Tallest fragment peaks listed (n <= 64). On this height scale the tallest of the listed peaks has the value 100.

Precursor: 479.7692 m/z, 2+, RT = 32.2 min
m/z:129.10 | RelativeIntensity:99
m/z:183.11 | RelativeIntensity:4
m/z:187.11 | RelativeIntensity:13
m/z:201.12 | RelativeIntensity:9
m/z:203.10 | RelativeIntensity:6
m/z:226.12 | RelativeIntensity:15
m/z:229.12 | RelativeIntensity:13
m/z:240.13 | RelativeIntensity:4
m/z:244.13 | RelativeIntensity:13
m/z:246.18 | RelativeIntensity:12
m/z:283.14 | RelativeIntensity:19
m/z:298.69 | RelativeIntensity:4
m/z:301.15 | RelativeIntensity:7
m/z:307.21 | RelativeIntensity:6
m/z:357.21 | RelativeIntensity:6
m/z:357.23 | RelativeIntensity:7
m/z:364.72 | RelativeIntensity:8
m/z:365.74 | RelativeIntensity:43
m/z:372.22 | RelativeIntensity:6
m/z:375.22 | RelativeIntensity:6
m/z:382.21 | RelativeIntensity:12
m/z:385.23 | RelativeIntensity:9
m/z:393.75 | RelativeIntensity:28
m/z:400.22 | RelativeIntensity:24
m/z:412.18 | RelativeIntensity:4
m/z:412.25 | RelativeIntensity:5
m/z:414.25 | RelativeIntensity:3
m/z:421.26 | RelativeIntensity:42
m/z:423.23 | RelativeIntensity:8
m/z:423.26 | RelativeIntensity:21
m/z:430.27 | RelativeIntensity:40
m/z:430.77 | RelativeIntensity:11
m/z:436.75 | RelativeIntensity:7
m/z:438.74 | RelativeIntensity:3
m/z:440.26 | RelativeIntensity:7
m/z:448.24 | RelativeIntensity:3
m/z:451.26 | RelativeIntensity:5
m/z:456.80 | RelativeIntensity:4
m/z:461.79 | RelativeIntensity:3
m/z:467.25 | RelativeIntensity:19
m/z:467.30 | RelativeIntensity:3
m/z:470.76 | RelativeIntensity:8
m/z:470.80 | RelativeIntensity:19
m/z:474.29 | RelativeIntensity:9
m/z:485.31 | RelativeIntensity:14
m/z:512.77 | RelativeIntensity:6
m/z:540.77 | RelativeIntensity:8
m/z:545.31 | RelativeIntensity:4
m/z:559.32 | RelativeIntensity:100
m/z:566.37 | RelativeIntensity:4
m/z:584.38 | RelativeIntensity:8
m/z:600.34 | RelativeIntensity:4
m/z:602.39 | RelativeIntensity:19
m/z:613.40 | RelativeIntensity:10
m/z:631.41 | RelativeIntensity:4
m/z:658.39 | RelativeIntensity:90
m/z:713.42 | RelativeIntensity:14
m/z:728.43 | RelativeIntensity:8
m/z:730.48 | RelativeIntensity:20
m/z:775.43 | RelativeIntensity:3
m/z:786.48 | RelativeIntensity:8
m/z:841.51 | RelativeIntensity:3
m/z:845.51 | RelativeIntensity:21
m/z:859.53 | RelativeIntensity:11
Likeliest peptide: GDKVEARAI
Match confidence: secure
Not ruled out: -
Molecular formula: C40H71N13O14
Precursor error: -0.5 ppm
Matched intensity: 38%
Backbone bonds with an ion: 5 of 8
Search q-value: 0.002
From protein: Pyruvate carboxylase, mitochondrial (PC, P11498)
Residues: 150-158
Species: Homo sapiens
Precursor neutral mass: 957.524 Da
Stretches of unproven order: A6-I9
Identified fragments: y4 at 430.27 | y5 at 559.32 | y6 at 658.39 | y7 at 786.48 | y7++ at 393.75 | y8++ at 451.26 | b3 at 301.15 | b4 at 400.22 | y7-NH3++ at 385.23 | b3-H2O at 283.14 | b4-H2O at 382.21 | a4 at 372.22 | precursor-H2O++ at 470.76 | int. KVE at 357.21

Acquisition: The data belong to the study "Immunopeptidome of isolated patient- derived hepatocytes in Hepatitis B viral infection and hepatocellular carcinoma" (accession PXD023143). Sampled organism(s): Homo sapiens. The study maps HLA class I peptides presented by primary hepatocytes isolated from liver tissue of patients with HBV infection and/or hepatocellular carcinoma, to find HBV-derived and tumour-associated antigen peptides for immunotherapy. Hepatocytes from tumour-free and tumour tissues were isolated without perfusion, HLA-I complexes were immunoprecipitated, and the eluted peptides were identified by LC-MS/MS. Sample conditions: extract: HLA-I bound peptides (immunoprecipitation). No protease digestion was performed before the peptides were measured. Tandem mass spectra were obtained on Orbitrap Fusion Lumos by means of HCD fragmentation.